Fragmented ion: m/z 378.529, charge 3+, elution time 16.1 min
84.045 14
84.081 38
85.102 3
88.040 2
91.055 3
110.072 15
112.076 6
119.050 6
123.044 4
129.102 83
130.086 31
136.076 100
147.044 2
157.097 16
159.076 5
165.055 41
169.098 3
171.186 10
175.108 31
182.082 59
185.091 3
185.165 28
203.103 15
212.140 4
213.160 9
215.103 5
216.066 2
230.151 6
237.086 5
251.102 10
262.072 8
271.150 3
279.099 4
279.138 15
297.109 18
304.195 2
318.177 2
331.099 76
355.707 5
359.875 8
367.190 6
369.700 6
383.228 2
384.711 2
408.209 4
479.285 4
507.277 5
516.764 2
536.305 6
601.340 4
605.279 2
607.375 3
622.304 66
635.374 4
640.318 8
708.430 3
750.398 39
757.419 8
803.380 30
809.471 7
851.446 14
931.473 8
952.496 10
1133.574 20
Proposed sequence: TTKGGRHVDY
Confidence: firm, 99%
Mods: none
Monoisotopic mass: 1132.5625 Da
Intensity explained: 40%
Cleavages seen: 7 of 9
Species: Homo sapiens
Measured neutral mass: 1132.565 Da
Labelled peaks: 84.081 [immonium K-NH3], 88.040 [immonium D], 110.072 [immonium H], 136.076 [immonium Y], 157.097 [b(3)-H2O^2], 175.108 [a(2)], 182.082 [y(1)], 185.091 [b(2)-H2O], 203.103 [b(2)], 271.150 [int GGR], 279.099 [y(2)-H2O], 297.109 [y(2)], 369.700 [b(7)^2], 408.209 [int GGRH], 516.764 [y(9)^2], 601.340 [b(6)], 803.380 [y(7)], 931.473 [y(8)], 952.496 [b(9)], 1133.574 [precursor]

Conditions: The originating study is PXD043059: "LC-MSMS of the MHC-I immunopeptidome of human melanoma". The sample was taken from Homo sapiens. Sample details: extract: MHC class I immunoprecipitated peptides. The analysis was done without digesting the sample with a protease. Mass spectrometer used: orbitrap.